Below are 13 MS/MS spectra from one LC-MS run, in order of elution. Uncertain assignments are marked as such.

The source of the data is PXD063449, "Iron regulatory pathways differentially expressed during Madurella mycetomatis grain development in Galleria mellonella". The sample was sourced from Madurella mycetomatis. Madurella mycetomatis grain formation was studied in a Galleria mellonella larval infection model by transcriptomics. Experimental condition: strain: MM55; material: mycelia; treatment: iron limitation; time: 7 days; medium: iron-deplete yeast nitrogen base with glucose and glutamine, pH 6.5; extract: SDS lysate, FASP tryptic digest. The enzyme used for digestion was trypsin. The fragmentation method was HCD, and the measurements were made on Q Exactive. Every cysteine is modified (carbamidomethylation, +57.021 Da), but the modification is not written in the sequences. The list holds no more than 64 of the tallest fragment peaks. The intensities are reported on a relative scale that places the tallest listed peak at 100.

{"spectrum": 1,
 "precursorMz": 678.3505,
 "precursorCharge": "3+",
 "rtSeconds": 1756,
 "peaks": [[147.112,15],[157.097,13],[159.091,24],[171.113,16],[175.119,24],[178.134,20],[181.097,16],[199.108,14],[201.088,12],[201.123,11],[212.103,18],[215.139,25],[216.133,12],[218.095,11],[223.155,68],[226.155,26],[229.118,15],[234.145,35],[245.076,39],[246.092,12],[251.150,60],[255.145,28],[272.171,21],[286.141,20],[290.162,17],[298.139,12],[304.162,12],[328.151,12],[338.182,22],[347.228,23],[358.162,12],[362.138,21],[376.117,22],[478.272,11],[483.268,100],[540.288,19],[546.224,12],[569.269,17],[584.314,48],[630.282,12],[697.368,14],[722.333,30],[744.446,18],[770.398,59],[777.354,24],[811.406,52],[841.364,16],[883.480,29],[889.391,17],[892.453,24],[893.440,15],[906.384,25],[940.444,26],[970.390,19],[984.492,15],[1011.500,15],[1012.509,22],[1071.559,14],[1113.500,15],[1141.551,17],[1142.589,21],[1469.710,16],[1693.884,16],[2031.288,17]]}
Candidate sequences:
* HLSPKPTEEELWTPNPR as its M+2 isotope: 99%
Modified residues: none | Elemental formula: C91H139N25O28 | Intensity explained: 37% | Observed mass: 2032.030 Da (M+2 peak)
Marked peaks:
Imm-W	159.09
y1	175.12
a2	223.16
b2	251.15
y2-NH3	255.15
y2	272.17
internal-PTE	328.15
b3	338.18
y4	483.27
y5	584.31
y6	770.40
y7	883.48
y8	1012.51
y9	1141.55
y14	1693.88

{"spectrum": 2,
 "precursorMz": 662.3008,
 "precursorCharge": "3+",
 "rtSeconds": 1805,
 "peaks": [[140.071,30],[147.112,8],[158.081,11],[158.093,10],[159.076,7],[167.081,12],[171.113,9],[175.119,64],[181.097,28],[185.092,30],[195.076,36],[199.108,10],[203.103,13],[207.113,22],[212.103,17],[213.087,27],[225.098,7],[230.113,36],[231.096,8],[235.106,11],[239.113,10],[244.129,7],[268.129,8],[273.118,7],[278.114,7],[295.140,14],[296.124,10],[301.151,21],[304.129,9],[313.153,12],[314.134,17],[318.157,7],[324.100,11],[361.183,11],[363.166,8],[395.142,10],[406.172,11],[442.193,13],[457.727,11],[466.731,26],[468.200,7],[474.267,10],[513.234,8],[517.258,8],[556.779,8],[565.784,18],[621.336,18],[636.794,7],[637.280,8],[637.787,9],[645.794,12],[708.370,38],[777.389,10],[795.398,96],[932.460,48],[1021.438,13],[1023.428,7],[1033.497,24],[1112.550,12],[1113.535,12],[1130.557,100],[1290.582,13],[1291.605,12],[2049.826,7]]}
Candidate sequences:
* ETTQAYCPTHSSFLADR as its M+1 isotope: 99%
Modified residues: only the fixed ones | Elemental formula: C84H126N24O30S | Intensity explained: 76% | Observed mass: 1983.881 Da (M+1 peak)
Marked peaks:
y1-NH3	158.09
internal-PT-CO	171.11
y1	175.12
y3^2	181.10
internal-PT	199.11
a2	203.10
internal-AY-CO	207.11
internal-TQ-H2O	212.10
b2-H2O	213.09
internal-HS	225.10
internal-TQ	230.11
b2	231.10
internal-AY	235.11
internal-TH	239.11
y2-NH3	273.12
internal-TQA	301.15
b3-H2O	314.13
internal-YC	324.10
y3	361.18
internal-QAY	363.17
b4-H2O	442.19
y8-H2O^2	457.73
y8^2	466.73
y4	474.27
b5-H2O	513.23
y9^2	517.26
y10-H2O^2	556.78
y10^2	565.78
y5	621.34
y11-H2O^2	636.79
y11-NH3^2	637.28
y11-NH3^2 isotope	637.79
y11^2	645.79
y6	708.37
y7-H2O	777.39
y7	795.40
y8	932.46
y9	1033.50
y10-H2O	1112.55
y10-NH3	1113.54
y10	1130.56
y11	1290.58

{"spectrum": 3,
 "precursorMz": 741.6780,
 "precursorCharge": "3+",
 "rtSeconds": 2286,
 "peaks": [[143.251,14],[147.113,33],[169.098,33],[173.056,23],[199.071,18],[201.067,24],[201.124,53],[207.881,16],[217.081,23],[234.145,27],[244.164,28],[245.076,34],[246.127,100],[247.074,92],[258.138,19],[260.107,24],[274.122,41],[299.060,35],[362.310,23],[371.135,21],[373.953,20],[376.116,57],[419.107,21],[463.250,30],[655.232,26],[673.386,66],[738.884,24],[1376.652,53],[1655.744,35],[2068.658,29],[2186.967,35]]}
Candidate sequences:
* MDEVCIVTDEDDKPIGTASK: 90%
Modified residues: only the fixed ones | Elemental formula: C91H151N23O37S2 | Intensity explained: 33% | Observed mass: 2222.012 Da
Marked peaks:
y1	147.11
y2	234.15
b2	247.07
b3	376.12
y5	463.25
y7	673.39
y13	1376.65

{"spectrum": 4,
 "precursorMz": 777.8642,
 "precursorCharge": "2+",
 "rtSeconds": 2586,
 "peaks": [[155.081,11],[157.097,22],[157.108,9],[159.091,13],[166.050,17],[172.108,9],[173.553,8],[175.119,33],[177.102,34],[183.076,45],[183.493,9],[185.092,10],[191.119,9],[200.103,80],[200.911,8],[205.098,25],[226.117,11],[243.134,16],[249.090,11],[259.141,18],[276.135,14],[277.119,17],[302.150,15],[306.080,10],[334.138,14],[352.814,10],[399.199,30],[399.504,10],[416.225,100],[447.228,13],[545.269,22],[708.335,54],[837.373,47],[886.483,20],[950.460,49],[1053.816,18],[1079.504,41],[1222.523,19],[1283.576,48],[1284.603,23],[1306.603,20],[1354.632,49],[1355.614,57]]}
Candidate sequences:
* AQAGFELEYEPSGR as its M+1 isotope: 99%
Modified residues: none | Elemental formula: C68H100N18O24 | Intensity explained: 68% | Observed mass: 1553.714 Da (M+1 peak)
Marked peaks:
internal-PS-CO	157.10
y1-H2O	157.11
a2	172.11
y1	175.12
internal-GF-CO	177.10
b2-NH3	183.08
internal-PS	185.09
b2	200.10
internal-GF	205.10
internal-EL	243.13
internal-AGF	276.14
internal-FE	277.12
y3-NH3	302.15
internal-GFE	334.14
y4-NH3	399.20
y4	416.23
internal-GFEL	447.23
y5	545.27
y6	708.34
y7	837.37
y8	950.46
y9	1079.50
y12	1354.63

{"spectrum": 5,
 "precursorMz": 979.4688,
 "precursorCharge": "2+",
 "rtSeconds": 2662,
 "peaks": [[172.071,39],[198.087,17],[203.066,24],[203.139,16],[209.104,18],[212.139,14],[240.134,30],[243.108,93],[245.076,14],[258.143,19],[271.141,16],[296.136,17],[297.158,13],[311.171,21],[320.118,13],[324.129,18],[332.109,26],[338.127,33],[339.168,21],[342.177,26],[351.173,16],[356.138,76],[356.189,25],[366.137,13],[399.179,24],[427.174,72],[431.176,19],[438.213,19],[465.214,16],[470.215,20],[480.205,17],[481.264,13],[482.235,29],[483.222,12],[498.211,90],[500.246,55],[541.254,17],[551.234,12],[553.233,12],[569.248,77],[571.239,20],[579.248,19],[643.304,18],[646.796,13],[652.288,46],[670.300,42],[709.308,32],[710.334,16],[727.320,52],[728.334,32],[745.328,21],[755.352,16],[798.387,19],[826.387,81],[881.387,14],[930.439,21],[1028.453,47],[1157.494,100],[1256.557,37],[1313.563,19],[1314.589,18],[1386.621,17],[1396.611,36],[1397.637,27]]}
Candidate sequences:
* MSHAAATGVSDEVGTVGNALA: 99%
Modified residues: none | Elemental formula: C80H132N24O31S | Intensity explained: 70% | Observed mass: 1956.923 Da
Marked peaks:
internal-GN	172.07
internal-SD	203.07
y2	203.14
internal-HA	209.10
internal-TGV-H2O	240.13
internal-GNA	243.11
internal-DE	245.08
internal-TGV	258.14
internal-VGN	271.14
internal-SHA	296.14
internal-SDE	332.11
b3-H2O	338.13
internal-VGNA	342.18
b3	356.14
a4	399.18
b4	427.17
internal-VSDE	431.18
a5	470.22
b5-H2O	480.21
b5	498.21
a6	541.25
b6-H2O	551.23
b6	569.25
b12^2	579.25
b7-H2O	652.29
b7	670.30
b8-H2O	709.31
b8	727.32
a9	798.39
b9	826.39
b11	1028.45
b12	1157.49
b13	1256.56
b14	1313.56
b15-H2O	1396.61

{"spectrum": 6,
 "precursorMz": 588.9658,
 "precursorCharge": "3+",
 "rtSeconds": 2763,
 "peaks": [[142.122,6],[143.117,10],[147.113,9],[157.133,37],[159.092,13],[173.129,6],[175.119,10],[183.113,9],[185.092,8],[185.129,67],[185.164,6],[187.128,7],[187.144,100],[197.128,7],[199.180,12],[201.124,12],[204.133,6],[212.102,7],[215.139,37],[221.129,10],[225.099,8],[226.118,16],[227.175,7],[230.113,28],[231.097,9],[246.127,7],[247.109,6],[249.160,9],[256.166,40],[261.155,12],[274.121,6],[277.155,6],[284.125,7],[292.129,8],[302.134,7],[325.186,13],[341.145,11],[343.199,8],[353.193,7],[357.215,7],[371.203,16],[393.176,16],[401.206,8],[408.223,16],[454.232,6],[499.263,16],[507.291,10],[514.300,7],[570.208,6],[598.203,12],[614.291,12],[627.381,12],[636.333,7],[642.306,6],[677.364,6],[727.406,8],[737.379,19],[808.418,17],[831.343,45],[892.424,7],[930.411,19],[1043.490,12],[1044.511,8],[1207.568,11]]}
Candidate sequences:
* TLITQYLVGCDGAHSK as its M+2 isotope: 99%
Modified residues: only the fixed ones | Elemental formula: C76H123N21O25S | Intensity explained: 35% | Observed mass: 1763.876 Da (M+2 peak)
Marked peaks:
y1	147.11
a2	187.14
b2-H2O	197.13
b2	215.14
internal-ITQ-H2O	325.19
internal-ITQ	343.20
y3-H2O	353.19
y3	371.20
internal-TQY	393.18
y5	499.26
y6	614.29
y8	831.34
y9	930.41
y10	1043.49

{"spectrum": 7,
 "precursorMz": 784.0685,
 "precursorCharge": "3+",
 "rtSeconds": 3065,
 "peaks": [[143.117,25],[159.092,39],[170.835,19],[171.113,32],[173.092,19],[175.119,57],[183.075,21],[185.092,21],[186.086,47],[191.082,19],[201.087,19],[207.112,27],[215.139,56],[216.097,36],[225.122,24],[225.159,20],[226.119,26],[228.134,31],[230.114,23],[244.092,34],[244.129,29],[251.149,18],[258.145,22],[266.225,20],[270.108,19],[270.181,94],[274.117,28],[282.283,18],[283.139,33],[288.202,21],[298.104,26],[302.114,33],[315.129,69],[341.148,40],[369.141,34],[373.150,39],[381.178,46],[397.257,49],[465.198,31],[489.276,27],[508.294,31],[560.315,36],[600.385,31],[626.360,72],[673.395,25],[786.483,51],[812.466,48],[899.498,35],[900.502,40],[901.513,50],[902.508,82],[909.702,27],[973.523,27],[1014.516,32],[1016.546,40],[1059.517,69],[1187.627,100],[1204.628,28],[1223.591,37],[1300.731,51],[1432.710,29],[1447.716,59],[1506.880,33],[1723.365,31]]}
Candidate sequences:
* ANEAYWADKISQADLLAEGKR as its M+1 isotope: 99%
Modified residues: none | Elemental formula: C103H161N29O34 | Intensity explained: 29% | Observed mass: 2349.184 Da (M+1 peak)
Marked peaks:
Imm-W	159.09
y1	175.12
b2	186.09
b3-NH3	298.10
b3	315.13
b4-NH3	369.14
internal-WAD	373.15
y4	489.28
y5	560.32
y6	673.40
y7	786.48
y8	901.51
y17-H2O^2	973.52
y11	1187.63
y12	1300.73

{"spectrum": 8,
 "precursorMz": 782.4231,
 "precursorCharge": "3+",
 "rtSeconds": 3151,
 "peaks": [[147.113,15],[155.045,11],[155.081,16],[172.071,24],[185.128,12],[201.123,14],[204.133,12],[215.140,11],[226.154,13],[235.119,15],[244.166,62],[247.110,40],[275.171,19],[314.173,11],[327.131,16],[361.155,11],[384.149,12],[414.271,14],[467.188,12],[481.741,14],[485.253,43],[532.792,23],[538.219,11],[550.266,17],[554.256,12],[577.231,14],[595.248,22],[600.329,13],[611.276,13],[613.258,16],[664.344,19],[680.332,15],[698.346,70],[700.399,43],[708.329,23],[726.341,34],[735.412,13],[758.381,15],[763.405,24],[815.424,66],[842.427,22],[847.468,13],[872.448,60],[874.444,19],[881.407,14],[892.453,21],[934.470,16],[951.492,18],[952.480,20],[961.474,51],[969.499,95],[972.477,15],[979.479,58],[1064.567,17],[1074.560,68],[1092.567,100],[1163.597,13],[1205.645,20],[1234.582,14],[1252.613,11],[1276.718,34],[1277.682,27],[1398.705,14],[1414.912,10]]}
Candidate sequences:
* LTQSPHVESIIAVPGN(+0.98)GGTAGLPK as its M+1 isotope: 90%
Modified residues: deamidation on N16 | Elemental formula: C103H170N28O34 | Intensity explained: 59% | Observed mass: 2344.247 Da (M+1 peak)
Marked peaks:
y1	147.11
internal-PG	155.08
internal-IA	185.13
internal-SI	201.12
b2	215.14
y2-H2O	226.15
internal-PH	235.12
y2	244.17
internal-PGN(+0.98)G	327.13
internal-PGN(+0.98)GG	384.15
y4	414.27
y11^2	485.25
b6	664.34
y8	700.40
a7	735.41
b7	763.41
y9	815.42
y10	872.45
b8-H2O	874.44
b8	892.45
y11-H2O	951.49
y11-NH3	952.48
b9-H2O	961.47
y11	969.50
b9	979.48
a10	1064.57
b10-H2O	1074.56
b10	1092.57
b11	1205.65

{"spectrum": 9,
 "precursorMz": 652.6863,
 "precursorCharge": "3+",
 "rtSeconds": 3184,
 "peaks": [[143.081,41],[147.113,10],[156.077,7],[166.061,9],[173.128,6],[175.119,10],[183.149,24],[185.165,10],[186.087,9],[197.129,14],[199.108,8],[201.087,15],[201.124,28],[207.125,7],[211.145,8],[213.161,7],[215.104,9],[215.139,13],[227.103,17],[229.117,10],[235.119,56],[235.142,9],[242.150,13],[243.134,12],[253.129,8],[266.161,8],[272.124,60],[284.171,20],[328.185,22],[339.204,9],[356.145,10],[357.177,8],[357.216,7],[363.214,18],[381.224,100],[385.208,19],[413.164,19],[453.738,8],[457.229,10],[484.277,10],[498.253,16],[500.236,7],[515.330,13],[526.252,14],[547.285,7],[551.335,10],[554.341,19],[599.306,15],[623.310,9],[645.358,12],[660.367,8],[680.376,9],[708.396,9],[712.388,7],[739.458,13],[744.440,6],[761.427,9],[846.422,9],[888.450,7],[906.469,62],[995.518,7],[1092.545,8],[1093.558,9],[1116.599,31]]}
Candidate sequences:
* AAELVDIQPLPEEGIPHK: 99%
Modified residues: none | Elemental formula: C88H142N22O28 | Intensity explained: 77% | Observed mass: 1955.037 Da
Marked peaks:
b2	143.08
y1	147.11
internal-PL-CO	183.15
internal-LV-CO	185.17
internal-PE-CO	199.11
internal-AE	201.09
internal-DI-CO	201.12
internal-PH-CO	207.13
internal-PL	211.15
internal-LV	213.16
internal-VD	215.10
internal-EL-CO	215.14
internal-PE	227.10
internal-DI	229.12
internal-PH	235.12
internal-IQ	242.15
internal-EL	243.13
y2-H2O	266.16
b3	272.12
y2	284.17
internal-LVD	328.19
internal-IQP	339.20
internal-PEE	356.15
internal-DIQ	357.18
a4	357.22
y3-H2O	363.21
y3	381.22
b4	385.21
internal-PEEG	413.16
y8^2	453.74
internal-ELVD	457.23
b5	484.28
internal-PEEGI	526.25
y5	551.34
b6	599.31
y6	680.38
b7	712.39
y8-H2O	888.45
y8	906.47
y10	1116.60

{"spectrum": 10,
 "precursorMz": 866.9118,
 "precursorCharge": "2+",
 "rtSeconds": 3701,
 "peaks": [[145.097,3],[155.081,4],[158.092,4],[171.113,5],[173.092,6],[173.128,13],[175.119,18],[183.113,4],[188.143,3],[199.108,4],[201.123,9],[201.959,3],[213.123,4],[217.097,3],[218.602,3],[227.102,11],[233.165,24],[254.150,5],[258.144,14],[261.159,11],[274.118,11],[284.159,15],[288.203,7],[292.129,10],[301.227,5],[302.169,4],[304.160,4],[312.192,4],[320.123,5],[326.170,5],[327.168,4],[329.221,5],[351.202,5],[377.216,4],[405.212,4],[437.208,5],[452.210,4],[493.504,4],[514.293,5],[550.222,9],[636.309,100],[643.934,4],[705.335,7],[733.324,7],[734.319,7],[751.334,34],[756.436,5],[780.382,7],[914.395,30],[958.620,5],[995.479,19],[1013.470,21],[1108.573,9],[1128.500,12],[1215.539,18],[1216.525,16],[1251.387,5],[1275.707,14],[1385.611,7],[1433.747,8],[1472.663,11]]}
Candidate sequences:
* IFSGLSDVYN(+0.98)GFQER: 99%
Modified residues: deamidation on N10 | Elemental formula: C78H113N19O26 | Intensity explained: 63% | Observed mass: 1731.809 Da
Marked peaks:
y1-NH3	158.09
internal-GL	171.11
internal-LS-CO	173.13
y1	175.12
internal-LS-H2O	183.11
internal-LS	201.12
a2	233.17
internal-SGL	258.14
b2	261.16
internal-FSG-H2O	274.12
internal-FSG	292.13
y2	304.16
internal-N(+0.98)GF	320.12
a4	377.22
b4	405.21
y5	636.31
y6-H2O	733.32
y6-NH3	734.32
y6	751.33
y7	914.40
y8	1013.47
y9	1128.50
y10	1215.54
y12	1385.61
y13	1472.66

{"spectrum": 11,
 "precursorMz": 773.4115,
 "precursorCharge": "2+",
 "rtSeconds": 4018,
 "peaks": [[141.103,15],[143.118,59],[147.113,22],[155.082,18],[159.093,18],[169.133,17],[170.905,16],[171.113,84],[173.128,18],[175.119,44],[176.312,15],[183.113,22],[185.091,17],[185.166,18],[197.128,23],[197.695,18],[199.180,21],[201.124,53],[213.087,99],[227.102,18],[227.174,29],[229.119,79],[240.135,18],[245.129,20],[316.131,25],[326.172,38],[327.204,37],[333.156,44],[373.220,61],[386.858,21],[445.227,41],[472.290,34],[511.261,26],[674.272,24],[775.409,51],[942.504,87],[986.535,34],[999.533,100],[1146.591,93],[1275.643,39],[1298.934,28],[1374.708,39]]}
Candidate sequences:
* AVVEFGPPFEVPTR as its M+1 isotope: 99%
Modified residues: none | Elemental formula: C73H109N17O20 | Intensity explained: 56% | Observed mass: 1544.808 Da (M+1 peak)
Marked peaks:
a2	143.12
internal-GP	155.08
internal-VP-CO	169.13
b2	171.11
y1	175.12
internal-VP	197.13
internal-VE-CO	201.12
internal-VE	229.12
internal-PF	245.13
internal-EVP	326.17
y3	373.22
y4	472.29
y8	942.50
y9	999.53
y10	1146.59
y11	1275.64
y12	1374.71

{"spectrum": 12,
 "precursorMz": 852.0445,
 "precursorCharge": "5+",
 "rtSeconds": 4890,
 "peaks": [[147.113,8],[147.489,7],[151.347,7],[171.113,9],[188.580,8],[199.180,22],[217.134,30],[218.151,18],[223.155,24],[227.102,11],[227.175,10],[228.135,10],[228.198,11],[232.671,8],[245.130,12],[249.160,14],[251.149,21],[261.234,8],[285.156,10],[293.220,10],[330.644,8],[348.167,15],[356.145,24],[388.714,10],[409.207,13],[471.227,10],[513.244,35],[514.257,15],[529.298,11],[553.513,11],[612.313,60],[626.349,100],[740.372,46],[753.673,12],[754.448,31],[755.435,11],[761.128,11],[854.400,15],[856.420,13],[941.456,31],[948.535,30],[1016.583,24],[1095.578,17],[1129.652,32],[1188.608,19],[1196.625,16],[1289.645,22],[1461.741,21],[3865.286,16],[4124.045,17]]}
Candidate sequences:
* HIDFVQNSPFFGLNVADADKVQVNPEEILYVKPPVDAK as its M+3 isotope: 70%
* HIDFVQNSPFFGLN(+0.98)VADADKVQVNPEEILYVKPPVDAK as its M+2 isotope: 10%
* HIDFVQNSPFFGLNVADADKVQVN(+0.98)PEEILYVKPPVDAK as its M+2 isotope: 5%
A deamidated peptide is hard to tell from a heavier isotope of the unmodified one.
Observed mass: 4255.186 Da (M+3 peak)
Marked peaks (first sequence):
y1	147.11
internal-GL	171.11
internal-IL-CO	199.18
internal-PF-CO	217.13
y2	218.15
a2	223.16
internal-PE	227.10
internal-IL	227.18
internal-VQ	228.14
internal-PF	245.13
b2	251.15
internal-GLN	285.16
b3-H2O	348.17
internal-PEE	356.15
internal-PPVD	409.21
b8^2	471.23
b4	513.24
y5	529.30
b5	612.31
y6	626.35
b6	740.37
y7	754.45
b8	941.46
y9	1016.58
y10	1129.65

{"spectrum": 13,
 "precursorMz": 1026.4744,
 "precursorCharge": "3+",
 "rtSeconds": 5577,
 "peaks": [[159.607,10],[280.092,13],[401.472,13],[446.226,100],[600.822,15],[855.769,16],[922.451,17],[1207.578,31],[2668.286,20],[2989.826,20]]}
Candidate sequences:
* SRFGLETMVADLEDYDFDNLDAIPSDK as its M+1 isotope: 60%
Observed mass: 3076.401 Da (M+1 peak)
Marked peaks:
y4	446.23
b8	922.45
b11	1207.58